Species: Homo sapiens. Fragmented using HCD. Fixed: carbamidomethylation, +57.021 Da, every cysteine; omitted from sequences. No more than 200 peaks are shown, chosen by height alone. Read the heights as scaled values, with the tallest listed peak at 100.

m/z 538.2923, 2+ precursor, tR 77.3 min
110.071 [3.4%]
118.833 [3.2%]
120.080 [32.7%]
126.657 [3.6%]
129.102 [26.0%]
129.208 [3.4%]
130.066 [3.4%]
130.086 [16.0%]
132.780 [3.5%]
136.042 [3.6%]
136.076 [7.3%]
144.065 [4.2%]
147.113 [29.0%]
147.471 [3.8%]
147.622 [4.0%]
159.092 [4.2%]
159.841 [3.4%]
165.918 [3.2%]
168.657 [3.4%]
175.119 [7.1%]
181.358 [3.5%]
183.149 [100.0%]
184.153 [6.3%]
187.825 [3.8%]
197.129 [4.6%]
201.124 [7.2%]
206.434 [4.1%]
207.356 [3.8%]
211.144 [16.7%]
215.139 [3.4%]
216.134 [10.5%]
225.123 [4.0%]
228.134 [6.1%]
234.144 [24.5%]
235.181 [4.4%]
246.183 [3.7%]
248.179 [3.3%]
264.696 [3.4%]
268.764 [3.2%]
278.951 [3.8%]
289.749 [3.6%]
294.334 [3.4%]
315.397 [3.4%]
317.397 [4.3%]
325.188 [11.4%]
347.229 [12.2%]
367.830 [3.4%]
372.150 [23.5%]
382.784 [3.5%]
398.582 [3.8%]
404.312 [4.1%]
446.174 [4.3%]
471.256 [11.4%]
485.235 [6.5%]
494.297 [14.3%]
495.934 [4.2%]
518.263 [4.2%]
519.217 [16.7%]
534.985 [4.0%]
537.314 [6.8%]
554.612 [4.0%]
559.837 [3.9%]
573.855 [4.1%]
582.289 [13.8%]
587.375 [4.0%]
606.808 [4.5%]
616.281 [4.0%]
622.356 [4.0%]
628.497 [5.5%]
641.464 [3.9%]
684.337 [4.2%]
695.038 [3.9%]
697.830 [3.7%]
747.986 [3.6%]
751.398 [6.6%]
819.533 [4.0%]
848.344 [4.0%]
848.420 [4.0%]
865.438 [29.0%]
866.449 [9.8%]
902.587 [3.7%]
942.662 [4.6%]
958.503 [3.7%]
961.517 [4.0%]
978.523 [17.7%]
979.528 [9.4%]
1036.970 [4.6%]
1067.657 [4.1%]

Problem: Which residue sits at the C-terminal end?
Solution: Lysine, i.e. K.

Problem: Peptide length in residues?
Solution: 9 residues in total.

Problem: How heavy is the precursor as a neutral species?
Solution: Result 1074.570 Da; calc: (m/z − 1.00728) × 2.

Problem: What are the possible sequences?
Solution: {"PLNEQFLSK": "99%"}

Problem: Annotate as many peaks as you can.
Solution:
120.080 immonium F
129.102 y1-H2O
130.086 y1-NH3
147.113 y1
183.149 a2
184.153 a2 isotope
201.124 internal LS
211.144 b2
216.134 y2-H2O
228.134 internal LN
234.144 y2
325.188 b3
347.229 y3
372.150 internal NEQ
485.235 internal LNEQ
494.297 y4
518.263 internal EQFL
519.217 internal NEQF
582.289 b5
622.356 y5
751.398 y6
848.420 y7-NH3
865.438 y7
866.449 y7 isotope
978.523 y8
979.528 y8 isotope

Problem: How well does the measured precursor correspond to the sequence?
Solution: The m/z calculates to 538.2928, so the error is -0.8 ppm.

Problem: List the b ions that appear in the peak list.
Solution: b2, b3 and b5.

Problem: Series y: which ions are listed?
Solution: y1, y2, y3, y4, y5, y6, y7 and y8.

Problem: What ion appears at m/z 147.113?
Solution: m/z: 147.113 | Ion: y1 | Description: the last residue (K), charge 1+